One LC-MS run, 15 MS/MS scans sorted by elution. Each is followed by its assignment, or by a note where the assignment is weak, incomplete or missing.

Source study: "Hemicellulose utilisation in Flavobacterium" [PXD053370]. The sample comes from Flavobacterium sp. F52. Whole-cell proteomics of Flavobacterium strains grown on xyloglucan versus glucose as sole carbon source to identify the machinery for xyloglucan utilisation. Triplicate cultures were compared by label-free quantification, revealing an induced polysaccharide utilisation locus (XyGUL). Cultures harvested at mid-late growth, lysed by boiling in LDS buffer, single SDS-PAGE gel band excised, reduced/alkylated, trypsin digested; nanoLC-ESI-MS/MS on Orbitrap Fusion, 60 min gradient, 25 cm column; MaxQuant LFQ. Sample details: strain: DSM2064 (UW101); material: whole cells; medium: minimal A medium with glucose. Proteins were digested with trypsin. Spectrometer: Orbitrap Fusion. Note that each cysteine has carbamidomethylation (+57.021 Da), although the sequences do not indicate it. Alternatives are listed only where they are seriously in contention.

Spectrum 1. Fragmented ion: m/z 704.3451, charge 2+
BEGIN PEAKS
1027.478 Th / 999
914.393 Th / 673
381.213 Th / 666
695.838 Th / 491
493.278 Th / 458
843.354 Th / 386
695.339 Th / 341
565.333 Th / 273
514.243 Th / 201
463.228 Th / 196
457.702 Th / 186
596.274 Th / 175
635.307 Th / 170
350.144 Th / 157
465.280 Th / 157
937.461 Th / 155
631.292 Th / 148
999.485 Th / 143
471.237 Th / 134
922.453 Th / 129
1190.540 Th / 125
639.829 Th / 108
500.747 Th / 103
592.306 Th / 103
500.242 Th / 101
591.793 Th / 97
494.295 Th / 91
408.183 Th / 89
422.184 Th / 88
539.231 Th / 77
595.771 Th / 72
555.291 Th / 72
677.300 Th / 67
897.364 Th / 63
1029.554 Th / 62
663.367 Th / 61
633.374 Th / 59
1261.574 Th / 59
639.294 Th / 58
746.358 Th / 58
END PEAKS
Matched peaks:
  381.213 y3
  494.295 y4
  565.333 y5
  937.461 y9
  639.829 y12 2+
  843.354 b8
  422.184 b8 2+
  914.393 b9
  457.702 b9 2+
  1027.478 b10
  514.243 b10 2+
  1190.540 b11
  595.771 b11 2+
  1261.574 b12
  631.292 b12 2+
  897.364 b9-NH3
  999.485 a10
  695.339 precursor-H2O 2+
  695.838 precursor-NH3 2+
Top hit: ENARGEADAIYAK [0.99]
Mass error: -2.4 ppm | Intensity explained: 67%

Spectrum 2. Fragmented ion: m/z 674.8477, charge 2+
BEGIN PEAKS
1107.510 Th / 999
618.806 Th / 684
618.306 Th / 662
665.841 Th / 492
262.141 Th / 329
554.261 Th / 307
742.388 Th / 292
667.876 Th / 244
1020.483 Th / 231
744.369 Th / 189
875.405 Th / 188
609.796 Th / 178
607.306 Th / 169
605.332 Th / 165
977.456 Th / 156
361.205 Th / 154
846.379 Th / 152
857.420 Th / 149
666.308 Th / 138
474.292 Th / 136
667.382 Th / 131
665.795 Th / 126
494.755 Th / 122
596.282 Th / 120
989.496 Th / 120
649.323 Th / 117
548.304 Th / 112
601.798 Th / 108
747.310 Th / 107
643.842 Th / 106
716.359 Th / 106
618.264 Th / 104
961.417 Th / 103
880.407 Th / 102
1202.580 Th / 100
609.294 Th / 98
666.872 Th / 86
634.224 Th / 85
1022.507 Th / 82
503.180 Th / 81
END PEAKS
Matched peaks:
  262.141 y2
  361.205 y3
  474.292 y4
  605.332 y5
  742.388 y6
  857.420 y7
  1020.483 y8
  1107.510 y9
  554.261 y9 2+
  618.306 y10 2+
  607.306 b5
  744.369 b6
  875.405 b7
  494.755 b8 2+
  1202.580 b10
  601.798 b10 2+
  609.294 y10-H2O 2+
  609.796 y10-NH3 2+
  665.841 precursor-H2O 2+
  618.806 y10 2+ iso1
Top hit: LKSYDHMLVDK [0.99]
Mass error: -3.6 ppm | Intensity explained: 71%

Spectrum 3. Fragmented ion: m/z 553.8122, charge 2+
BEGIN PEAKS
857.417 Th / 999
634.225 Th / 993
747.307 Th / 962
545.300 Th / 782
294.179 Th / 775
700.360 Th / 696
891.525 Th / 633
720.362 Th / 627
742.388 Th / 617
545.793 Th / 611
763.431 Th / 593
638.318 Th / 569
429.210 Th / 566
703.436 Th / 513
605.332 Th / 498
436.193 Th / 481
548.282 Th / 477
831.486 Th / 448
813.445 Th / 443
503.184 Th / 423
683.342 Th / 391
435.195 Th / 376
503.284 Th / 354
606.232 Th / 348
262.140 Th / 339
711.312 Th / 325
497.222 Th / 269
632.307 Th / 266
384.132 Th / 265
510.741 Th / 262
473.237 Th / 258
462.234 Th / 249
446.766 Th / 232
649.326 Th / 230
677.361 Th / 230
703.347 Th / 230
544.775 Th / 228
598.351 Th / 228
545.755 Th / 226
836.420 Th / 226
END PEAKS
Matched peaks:
  294.179 y2
  763.431 y6
  891.525 y7
  503.284 y8 2+
  473.237 b4
  700.360 b6
  813.445 b7
  545.300 precursor-NH3 2+
Top hit: TNKENIIFK [0.99]
Mass error: -3.0 ppm | Intensity explained: 25%
Probable co-eluting peptide: SYDHMLVDK (2+), giving y2 262.140, b4 503.184, y5 605.332, b5 634.225, y6 742.388, b6 747.307, y7 857.417

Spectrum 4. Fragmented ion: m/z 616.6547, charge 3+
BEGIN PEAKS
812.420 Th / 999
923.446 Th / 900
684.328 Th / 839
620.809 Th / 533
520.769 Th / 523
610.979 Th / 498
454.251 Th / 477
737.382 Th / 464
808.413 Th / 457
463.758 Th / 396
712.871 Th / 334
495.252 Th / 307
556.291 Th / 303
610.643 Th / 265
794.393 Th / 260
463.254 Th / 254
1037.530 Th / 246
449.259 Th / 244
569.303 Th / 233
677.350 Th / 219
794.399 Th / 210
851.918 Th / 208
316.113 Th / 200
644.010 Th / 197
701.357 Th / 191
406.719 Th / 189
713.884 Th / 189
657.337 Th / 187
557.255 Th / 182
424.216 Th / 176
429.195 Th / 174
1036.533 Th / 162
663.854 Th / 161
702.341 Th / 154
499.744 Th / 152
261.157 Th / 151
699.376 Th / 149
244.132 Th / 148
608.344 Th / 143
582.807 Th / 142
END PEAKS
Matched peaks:
  261.157 y2
  424.216 y3
  495.252 y4
  608.344 y5
  737.382 y6
  808.413 y7
  923.446 y8
  1036.533 y9
  582.807 y10 2+
  569.303 b5
  684.328 b6
  812.420 b7
  406.719 b7 2+
  463.254 b8 2+
  520.769 b9 2+
  556.291 b10 2+
  620.809 b11 2+
  677.350 b12 2+
  712.871 b13 2+
  794.399 b14 2+
  244.132 y2-NH3
  454.251 b8-H2O 2+
  610.643 precursor-H2O 3+
  610.979 precursor-NH3 3+
  316.113 internal DAE
  429.195 internal IDAE
  557.255 internal PSEDK
Top hit: VRPSEDKIDAEIAYNK [0.99]
Mass error: -0.1 ppm | Intensity explained: 78%

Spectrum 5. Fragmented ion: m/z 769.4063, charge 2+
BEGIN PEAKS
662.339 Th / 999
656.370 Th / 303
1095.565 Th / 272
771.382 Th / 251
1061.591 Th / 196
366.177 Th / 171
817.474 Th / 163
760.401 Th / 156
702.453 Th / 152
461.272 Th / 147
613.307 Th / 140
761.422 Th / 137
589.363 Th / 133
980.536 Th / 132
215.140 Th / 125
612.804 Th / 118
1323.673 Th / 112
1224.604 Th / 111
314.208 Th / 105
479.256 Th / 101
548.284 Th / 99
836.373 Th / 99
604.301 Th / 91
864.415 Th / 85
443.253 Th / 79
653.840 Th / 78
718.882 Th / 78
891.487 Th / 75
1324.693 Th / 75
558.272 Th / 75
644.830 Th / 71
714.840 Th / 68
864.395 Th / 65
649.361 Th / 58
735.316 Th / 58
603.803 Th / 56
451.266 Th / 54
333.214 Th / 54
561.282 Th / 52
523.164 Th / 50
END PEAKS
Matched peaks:
  333.214 y3
  461.272 y4
  589.363 y5
  702.453 y6
  817.474 y7
  980.536 y8
  1095.565 y9
  548.284 y9 2+
  1224.604 y10
  612.804 y10 2+
  1323.673 y11
  662.339 y11 2+
  718.882 y12 2+
  215.140 b2
  314.208 b3
  443.253 b4
  558.272 b5
  836.373 b7
  603.803 y10-H2O 2+
  604.301 y10-NH3 2+
  653.840 y11-NH3 2+
  760.401 precursor-H2O 2+
  523.164 internal EDYD
  613.307 y10 2+ iso1
Top hit: TIVEDYDLKQVSK [0.99]
Mass error: -3.6 ppm | Intensity explained: 67%

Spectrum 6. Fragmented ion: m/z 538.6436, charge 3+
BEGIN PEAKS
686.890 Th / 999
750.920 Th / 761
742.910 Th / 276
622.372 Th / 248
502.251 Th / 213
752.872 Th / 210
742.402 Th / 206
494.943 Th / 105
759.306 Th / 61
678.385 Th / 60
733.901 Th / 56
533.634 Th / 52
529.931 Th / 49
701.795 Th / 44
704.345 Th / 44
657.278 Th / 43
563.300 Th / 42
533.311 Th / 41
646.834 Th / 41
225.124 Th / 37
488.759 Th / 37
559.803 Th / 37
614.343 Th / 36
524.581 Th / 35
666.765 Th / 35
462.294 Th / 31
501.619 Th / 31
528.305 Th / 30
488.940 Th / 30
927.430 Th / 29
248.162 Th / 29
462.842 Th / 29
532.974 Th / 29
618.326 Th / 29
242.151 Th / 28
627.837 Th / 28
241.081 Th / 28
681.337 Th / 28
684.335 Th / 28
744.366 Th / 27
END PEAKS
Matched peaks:
  248.162 y2
  462.294 y4
  622.372 y11 2+
  686.890 y12 2+
  750.920 y13 2+
  242.151 b2
  528.305 y9-H2O 2+
  678.385 y12-NH3 2+
  742.402 y13-NH3 2+
  225.124 b2-NH3
  532.974 precursor-NH3 3+
  533.311 precursor-NH3 3+ iso1
  742.910 y13-NH3 2+ iso1
Top hit: IQEGIRLENVTLTK [0.90]
Mass error: -3.6 ppm | Intensity explained: 66%

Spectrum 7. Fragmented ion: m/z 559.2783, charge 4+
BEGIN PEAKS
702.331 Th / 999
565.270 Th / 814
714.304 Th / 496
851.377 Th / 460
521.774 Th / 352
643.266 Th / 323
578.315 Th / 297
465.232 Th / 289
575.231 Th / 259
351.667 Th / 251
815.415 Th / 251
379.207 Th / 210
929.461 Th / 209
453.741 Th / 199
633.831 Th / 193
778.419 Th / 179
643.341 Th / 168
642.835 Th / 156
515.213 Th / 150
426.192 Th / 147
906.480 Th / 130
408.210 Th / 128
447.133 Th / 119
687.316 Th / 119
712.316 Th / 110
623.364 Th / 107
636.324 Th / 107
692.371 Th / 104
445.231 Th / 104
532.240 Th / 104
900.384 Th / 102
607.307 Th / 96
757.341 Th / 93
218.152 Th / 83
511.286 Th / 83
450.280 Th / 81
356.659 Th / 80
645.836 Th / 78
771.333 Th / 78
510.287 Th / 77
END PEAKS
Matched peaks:
  379.207 y3
  565.270 y5
  702.331 y6
  351.667 y6 2+
  815.415 y7
  408.210 y7 2+
  929.461 y8
  465.232 y8 2+
  521.774 y9 2+
  578.315 y10 2+
  642.835 y11 2+
  692.371 y12 2+
  607.307 b5
  851.377 b7
  426.192 b7 2+
  633.831 y11-H2O 2+
  447.133 internal SDED
  643.341 y11 2+ iso1
Top hit: YLKSDEDVEILNIHGEGFR [0.99]
Mass error: -7.8 ppm | Intensity explained: 63%

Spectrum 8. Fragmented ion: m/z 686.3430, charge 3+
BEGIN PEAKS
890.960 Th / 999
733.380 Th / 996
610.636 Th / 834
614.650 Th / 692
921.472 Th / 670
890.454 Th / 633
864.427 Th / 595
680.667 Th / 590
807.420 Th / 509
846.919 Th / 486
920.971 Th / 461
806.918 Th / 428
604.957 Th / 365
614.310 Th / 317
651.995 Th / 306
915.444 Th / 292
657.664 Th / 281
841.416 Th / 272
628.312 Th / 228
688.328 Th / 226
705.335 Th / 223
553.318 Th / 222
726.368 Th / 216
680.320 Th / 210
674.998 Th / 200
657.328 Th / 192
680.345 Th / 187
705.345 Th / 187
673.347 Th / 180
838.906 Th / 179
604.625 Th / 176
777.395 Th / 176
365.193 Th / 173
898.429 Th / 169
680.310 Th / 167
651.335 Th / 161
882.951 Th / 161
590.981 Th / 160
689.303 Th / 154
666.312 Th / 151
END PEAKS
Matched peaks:
  553.318 y4
  628.312 y10 2+
  733.380 y12 2+
  806.918 y13 2+
  864.427 y14 2+
  920.971 y15 2+
  657.328 y16 3+
  680.310 b12-NH3 2+
  680.345 precursor-H2O 3+
  680.667 precursor-NH3 3+
  657.664 y16 3+ iso1
  807.420 y13 2+ iso1
  921.472 y15 2+ iso1
Top hit: SELDFPLKADMEQHIQR [0.90]
Mass error: +1.2 ppm | Intensity explained: 40%

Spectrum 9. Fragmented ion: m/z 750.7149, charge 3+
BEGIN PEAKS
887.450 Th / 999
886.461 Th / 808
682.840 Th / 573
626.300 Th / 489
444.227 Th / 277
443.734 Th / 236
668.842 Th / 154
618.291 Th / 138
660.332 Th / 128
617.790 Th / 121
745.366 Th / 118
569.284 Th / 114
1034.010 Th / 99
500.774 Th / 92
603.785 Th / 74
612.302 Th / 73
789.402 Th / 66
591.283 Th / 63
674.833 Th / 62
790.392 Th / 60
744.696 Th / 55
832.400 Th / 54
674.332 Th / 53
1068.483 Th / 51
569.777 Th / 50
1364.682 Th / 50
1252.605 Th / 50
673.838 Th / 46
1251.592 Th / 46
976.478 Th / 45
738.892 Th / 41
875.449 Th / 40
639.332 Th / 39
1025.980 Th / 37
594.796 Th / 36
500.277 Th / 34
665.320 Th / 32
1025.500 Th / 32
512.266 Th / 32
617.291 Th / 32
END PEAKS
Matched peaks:
  789.402 y7
  886.461 y8
  443.734 y8 2+
  500.277 b5
  569.284 b11 2+
  1251.592 b12
  626.300 b12 2+
  1364.682 b13
  682.840 b13 2+
  832.400 b16 2+
  617.291 b12-H2O 2+
  617.790 b12-NH3 2+
  673.838 b13-H2O 2+
  674.332 b13-NH3 2+
  618.291 b12-NH3 2+ iso1
  674.833 b13-NH3 2+ iso1
  1252.605 b12 iso1
Top hit: ALDSLHLGSQDNLPSDVLNNK [0.90]
Mass error: -2.6 ppm | Intensity explained: 53%

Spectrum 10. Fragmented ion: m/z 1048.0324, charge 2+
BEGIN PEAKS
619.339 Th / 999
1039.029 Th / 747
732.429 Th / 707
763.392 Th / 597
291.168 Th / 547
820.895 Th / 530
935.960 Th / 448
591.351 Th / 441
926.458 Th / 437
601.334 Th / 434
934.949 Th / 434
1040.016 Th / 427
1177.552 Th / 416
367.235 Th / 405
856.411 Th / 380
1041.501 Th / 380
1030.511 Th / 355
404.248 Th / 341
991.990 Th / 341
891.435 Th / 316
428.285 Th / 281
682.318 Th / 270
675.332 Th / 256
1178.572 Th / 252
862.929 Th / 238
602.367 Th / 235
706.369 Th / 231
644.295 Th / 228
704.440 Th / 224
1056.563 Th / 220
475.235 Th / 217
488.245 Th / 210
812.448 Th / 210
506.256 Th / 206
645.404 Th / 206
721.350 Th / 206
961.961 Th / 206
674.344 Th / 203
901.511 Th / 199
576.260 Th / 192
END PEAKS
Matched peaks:
  291.168 y3
  404.248 y4
  706.369 y7
  763.392 y8
  926.458 y9
  1177.552 y11
  682.318 y12 2+
  891.435 y16 2+
  934.949 y17 2+
  619.339 b6
  732.429 b7
  367.235 b4-H2O
  601.334 b6-H2O
  591.351 a6
  1039.029 precursor-H2O 2+
Top hit: ILSAAYLWHNYGNSTIGSK [0.99]
Mass error: -1.5 ppm | Intensity explained: 52%

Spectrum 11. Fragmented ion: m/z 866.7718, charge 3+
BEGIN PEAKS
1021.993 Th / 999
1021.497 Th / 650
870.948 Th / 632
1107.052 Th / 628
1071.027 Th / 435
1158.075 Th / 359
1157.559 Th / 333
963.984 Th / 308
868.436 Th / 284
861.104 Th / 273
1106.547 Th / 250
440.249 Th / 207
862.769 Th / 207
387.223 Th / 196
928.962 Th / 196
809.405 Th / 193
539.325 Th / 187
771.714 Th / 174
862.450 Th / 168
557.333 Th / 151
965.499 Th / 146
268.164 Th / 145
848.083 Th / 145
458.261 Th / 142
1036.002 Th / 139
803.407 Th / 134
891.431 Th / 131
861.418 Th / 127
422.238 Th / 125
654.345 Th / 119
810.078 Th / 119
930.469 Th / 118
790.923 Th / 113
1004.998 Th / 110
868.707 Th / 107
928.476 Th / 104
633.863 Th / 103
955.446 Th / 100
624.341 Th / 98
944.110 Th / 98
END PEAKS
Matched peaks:
  870.948 y15 2+
  928.476 y16 2+
  963.984 y17 2+
  1021.497 y18 2+
  1071.027 y19 2+
  1106.547 y20 2+
  771.714 y21 3+
  387.223 b4
  458.261 b5
  557.333 b6
  862.450 y15-NH3 2+
  268.164 b3-H2O
  440.249 b5-H2O
  539.325 b6-H2O
  654.345 b7-H2O
  861.104 precursor-NH3 3+
  1021.993 y18 2+ iso1
  1107.052 y20 2+ iso1
Top hit: ATITAVDADPSVLNEMVQAFHGRR [0.90]
Mass error: -3.2 ppm | Intensity explained: 62%

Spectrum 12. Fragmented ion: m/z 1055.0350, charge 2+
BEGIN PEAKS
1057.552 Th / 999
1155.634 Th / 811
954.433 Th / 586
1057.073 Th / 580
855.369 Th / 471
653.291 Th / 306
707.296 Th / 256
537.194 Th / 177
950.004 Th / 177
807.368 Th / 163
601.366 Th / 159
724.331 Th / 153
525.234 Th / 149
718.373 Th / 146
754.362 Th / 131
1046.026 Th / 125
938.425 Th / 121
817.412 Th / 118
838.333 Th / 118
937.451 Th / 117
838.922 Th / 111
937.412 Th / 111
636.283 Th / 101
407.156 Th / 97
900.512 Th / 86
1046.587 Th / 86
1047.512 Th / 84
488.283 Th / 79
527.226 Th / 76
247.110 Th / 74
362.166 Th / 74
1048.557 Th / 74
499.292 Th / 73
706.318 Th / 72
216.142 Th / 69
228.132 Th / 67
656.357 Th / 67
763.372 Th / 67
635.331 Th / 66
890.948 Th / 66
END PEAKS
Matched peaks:
  718.373 y6
  1155.634 y10
  407.156 b3
  653.291 b5
  724.331 b6
  855.369 b7
  954.433 b8
  537.194 b4-NH3
  706.318 b6-H2O
  707.296 b6-NH3
  937.412 b8-NH3
  1046.026 precursor-H2O 2+
  228.132 internal QV
  525.234 internal YDFV
Top hit: QYDFVAMVPLQVQNSIEK [0.90]
Mass error: -2.7 ppm | Intensity explained: 47%

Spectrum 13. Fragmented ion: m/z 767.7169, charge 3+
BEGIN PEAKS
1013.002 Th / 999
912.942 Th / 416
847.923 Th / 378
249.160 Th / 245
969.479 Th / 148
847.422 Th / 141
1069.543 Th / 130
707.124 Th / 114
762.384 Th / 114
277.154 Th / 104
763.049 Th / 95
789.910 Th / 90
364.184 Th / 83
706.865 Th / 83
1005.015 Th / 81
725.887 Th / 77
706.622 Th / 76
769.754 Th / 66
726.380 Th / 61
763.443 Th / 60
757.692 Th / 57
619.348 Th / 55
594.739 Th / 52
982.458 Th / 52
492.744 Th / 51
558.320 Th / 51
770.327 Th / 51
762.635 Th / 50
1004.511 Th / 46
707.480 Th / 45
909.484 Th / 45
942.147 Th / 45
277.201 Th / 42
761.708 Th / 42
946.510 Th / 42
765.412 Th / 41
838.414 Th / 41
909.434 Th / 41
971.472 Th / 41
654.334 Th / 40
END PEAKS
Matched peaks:
  619.348 y10 2+
  789.910 y13 2+
  847.422 y14 2+
  912.942 y15 2+
  969.479 y16 2+
  1013.002 y17 2+
  1069.543 y18 2+
  277.154 b2
  364.184 b3
  838.414 y14-H2O 2+
  249.160 a2
  761.708 precursor-H2O 3+
Top hit: YLSIMDEPDFKAEFNQLLK [0.90]
Mass error: -4.8 ppm | Intensity explained: 56%

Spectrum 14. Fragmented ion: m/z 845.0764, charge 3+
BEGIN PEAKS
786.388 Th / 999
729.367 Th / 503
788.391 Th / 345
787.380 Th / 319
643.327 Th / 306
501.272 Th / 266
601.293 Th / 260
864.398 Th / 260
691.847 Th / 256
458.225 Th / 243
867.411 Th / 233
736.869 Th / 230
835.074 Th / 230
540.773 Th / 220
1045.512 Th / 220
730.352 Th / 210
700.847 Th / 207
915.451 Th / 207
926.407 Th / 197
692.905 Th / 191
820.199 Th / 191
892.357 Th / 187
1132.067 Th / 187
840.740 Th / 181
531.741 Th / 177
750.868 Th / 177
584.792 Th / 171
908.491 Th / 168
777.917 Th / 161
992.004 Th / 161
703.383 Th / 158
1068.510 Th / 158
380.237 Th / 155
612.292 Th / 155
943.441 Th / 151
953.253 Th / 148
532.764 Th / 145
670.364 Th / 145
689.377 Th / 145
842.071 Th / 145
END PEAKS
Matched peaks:
  501.272 y4
  729.367 y6
  786.388 y7
  915.451 y8
  458.225 y8 2+
  867.411 y15 2+
Top hit: VLNMADGVCLLVDAFEGPMPQTR [0.60]; alternatively other [0.40]

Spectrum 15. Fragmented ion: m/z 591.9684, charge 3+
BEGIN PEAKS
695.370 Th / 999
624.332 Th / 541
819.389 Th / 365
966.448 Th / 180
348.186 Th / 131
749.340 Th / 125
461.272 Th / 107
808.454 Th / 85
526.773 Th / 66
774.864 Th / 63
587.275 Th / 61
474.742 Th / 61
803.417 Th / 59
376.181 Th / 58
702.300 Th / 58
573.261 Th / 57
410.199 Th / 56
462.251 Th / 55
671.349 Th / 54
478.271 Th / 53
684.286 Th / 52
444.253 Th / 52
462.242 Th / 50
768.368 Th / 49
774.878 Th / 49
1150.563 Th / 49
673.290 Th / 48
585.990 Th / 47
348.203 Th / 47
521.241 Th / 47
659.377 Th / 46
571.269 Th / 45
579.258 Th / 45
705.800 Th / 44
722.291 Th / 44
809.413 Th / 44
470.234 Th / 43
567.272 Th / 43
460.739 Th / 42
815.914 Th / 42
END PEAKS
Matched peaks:
  348.186 y3
  461.272 y4
  624.332 y5
  695.370 y6
  808.454 y7
  478.271 y8 2+
  819.389 b7
  410.199 b7 2+
  966.448 b8
  1150.563 b10
  444.253 y4-NH3
  526.773 y9-H2O 2+
  567.272 b10-NH3 2+
Top hit: VKEFEADFIAYLNSK [0.45]; alternatively VKEFEADFLAYLNSK [0.45]
Mass alone cannot separate the I and L versions.